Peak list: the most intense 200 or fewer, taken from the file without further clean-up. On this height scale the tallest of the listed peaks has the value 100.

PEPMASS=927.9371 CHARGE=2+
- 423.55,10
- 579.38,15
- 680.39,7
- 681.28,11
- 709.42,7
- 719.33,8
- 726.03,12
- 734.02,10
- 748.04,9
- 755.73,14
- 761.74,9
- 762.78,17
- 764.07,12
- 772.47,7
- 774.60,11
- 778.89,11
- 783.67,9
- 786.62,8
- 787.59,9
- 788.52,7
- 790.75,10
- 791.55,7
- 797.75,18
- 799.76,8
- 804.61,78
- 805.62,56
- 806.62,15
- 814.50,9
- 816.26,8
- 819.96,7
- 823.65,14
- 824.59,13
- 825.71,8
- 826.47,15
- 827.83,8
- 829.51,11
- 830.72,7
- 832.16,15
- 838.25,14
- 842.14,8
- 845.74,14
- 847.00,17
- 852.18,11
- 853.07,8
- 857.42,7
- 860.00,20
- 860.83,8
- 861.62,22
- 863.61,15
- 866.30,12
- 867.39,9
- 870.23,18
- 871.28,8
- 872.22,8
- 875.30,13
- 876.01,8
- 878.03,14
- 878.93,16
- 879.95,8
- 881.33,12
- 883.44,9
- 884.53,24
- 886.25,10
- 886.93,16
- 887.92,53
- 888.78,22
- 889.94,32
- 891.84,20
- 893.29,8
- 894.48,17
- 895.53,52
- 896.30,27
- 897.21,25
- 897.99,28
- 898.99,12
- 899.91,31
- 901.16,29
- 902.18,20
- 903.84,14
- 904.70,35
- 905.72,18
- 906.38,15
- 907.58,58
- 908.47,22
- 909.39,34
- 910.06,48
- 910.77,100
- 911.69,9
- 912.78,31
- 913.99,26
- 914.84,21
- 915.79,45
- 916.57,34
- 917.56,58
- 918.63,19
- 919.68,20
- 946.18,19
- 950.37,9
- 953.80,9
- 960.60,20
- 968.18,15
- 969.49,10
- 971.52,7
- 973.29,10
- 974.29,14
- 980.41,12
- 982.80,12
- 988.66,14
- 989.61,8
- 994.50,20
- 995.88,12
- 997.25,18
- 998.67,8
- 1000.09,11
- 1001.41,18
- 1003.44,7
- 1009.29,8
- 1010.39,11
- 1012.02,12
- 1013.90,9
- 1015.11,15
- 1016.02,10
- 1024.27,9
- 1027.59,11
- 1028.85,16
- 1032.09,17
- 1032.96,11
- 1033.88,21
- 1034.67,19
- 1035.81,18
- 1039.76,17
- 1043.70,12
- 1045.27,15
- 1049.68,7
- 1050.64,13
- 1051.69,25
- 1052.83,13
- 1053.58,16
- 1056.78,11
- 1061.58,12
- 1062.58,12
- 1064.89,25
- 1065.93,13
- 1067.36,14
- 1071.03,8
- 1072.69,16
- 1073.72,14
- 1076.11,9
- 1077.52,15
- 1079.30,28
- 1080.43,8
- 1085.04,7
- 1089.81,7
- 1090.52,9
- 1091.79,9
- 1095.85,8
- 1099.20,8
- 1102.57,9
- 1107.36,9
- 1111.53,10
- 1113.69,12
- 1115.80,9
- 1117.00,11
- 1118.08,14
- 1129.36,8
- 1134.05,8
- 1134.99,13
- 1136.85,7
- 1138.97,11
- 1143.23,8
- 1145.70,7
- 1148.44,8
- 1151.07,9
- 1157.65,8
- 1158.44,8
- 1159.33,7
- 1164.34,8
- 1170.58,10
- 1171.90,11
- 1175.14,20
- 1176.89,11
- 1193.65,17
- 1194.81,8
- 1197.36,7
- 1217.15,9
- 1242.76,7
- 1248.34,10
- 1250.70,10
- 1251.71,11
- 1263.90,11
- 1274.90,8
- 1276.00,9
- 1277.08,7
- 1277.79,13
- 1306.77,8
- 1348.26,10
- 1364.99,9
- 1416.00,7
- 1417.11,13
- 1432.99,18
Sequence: FVDENGEM(ox)LPQGVEFK (90%)
Modifications: oxidation on M8 | Theoretical neutral mass: 1853.8506 Da | Precursor mass error: +4.9 ppm | Backbone bonds with an ion: 5 of 15 | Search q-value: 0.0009 | Residues whose order the peaks leave open: F1-N5, E7-M8, P10-Q11, G12-K16
Assigned peaks: {"804.61": "y7", "917.56": "y8", "1051.69": "b9", "918.63": "y8 M+1", "1193.65": "y10", "579.38": "y5", "1052.83": "b9 M+1", "1250.70": "y11", "1194.81": "y10 M+1", "786.62": "y7-H2O"}

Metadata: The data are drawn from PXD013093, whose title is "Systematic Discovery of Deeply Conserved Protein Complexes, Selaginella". Sampled organism(s): Selaginella moellendorffii. Sample conditions: run type: fraction series; material: green tissue; extract: native protein extract, size exclusion chromatography; fraction: SEC fraction 23. Cleavage enzyme: trypsin. MS instrument: Orbitrap Fusion Lumos. Fragment tolerance: 0.5 m/z.